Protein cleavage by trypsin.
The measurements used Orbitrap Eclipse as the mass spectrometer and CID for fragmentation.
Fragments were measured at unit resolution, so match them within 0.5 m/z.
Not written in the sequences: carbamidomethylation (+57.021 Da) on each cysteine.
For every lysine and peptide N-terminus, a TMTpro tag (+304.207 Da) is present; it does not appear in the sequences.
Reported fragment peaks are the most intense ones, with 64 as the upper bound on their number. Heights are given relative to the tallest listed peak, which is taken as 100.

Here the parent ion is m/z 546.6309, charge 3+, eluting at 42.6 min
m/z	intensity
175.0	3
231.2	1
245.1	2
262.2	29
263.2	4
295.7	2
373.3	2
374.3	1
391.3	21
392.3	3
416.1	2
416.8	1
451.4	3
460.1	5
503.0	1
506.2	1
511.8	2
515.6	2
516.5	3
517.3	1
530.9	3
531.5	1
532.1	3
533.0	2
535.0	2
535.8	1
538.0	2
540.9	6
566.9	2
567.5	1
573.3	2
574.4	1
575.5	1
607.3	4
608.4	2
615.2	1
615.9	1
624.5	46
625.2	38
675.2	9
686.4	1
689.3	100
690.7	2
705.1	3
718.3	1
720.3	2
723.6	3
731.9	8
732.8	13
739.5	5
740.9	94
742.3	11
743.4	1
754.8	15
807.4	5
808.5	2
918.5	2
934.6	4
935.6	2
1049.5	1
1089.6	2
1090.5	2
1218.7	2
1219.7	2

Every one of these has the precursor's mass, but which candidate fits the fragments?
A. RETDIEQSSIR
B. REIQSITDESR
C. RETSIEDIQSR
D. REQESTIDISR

B, that is, REIQSITDESR. How many b and y ions does each candidate match? 6 for A, 18 for B, 9 for C and 9 for D.

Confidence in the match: 99%
Ion assignments: {"175.0": "y1", "245.1": "y2-NH3", "262.2": "y2", "373.3": "y3-H2O", "391.3": "y3", "392.3": "y3 iso1", "540.9": "prec-H2O^3", "566.9": "b7^2", "573.3": "b2-NH3", "607.3": "y5", "608.4": "y5 iso1", "624.5": "b8^2", "689.3": "b9^2", "723.6": "b10-H2O^2", "732.8": "b10^2", "807.4": "y7", "808.5": "y7 iso1"}